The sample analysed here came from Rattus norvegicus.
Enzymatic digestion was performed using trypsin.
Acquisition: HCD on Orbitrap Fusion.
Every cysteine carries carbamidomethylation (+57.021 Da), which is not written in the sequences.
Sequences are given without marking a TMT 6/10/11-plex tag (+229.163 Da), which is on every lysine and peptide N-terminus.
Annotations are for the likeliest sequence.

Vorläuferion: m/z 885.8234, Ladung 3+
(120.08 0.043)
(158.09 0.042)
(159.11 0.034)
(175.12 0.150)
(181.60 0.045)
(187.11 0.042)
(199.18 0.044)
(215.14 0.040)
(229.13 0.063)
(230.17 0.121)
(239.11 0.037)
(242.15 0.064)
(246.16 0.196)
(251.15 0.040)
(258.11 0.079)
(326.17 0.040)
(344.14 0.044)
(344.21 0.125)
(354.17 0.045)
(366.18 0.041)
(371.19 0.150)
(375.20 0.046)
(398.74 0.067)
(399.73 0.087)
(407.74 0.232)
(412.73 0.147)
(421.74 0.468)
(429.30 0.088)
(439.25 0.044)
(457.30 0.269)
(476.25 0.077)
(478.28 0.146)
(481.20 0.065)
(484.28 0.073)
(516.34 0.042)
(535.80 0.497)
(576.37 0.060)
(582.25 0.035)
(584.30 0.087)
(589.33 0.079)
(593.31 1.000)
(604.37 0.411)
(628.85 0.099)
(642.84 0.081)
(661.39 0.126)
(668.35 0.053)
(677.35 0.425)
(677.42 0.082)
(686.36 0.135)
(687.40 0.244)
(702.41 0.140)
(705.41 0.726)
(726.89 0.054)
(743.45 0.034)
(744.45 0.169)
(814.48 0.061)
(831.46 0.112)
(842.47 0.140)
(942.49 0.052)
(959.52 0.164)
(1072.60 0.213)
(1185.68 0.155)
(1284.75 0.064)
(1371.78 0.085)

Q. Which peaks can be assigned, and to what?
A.
| m/z | ion |
|---|---|
| 175.12 | y1 |
| 246.16 | y2 |
| 375.20 | y3 |
| 476.25 | y4 |
| 589.33 | y5 |
| 702.41 | y6 |
| 831.46 | y7 |
| 959.52 | y8 |
| 1072.60 | y9 |
| 1185.68 | y10 |
| 1284.75 | y11 |
| 1371.78 | y12 |
| 344.21 | b1 |
| 457.30 | b2 |
| 604.37 | b3 |
| 705.41 | b4 |
| 842.47 | b5 |
| 421.74 | b5(2+) |
| 478.28 | b6(2+) |
| 535.80 | b7(2+) |
| 593.31 | b8(2+) |
| 642.84 | b9(2+) |
| 686.36 | b10(2+) |
| 158.09 | y1-NH3 |
| 229.13 | y2-NH3 |
| 942.49 | y8-NH3 |
| 687.40 | b4-H2O |
| 412.73 | b5-H2O(2+) |
| 584.30 | b8-H2O(2+) |
| 677.35 | b10-H2O(2+) |
| 726.89 | b11-H2O(2+) |
| 429.30 | a2 |
| 576.37 | a3 |
| 677.42 | a4 |
| 814.48 | a5 |
| 159.11 | int VS-CO |
| 187.11 | int VS |
| 215.14 | int IT |
| 239.11 | int TH |
| 242.15 | int LQ |
| 251.15 | int HL |
| 258.11 | int QE |
| 344.14 | int LDD |
| 366.18 | int HLD |
| 371.19 | int LQE |
| 481.20 | int HLDD |
| 484.28 | int LLQE |
| 120.08 | imm F |
| 230.17 | tag ion |

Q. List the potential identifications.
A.
1. NLFTHLDDVSVLLQEIITEAR (prob. 0.99)

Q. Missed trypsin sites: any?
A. No missed cleavages.

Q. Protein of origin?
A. cGMP-dependent 3',5'-cyclic phosphodiesterase (Pde2a, Q01062), residues 390 to 410.

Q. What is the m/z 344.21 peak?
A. At m/z 344.21 the ion is b1, which denotes the first residue (N), charge 1+.

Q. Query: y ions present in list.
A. y1, y2, y3, y4, y5, y6, y7, y8, y9, y10, y11 and y12.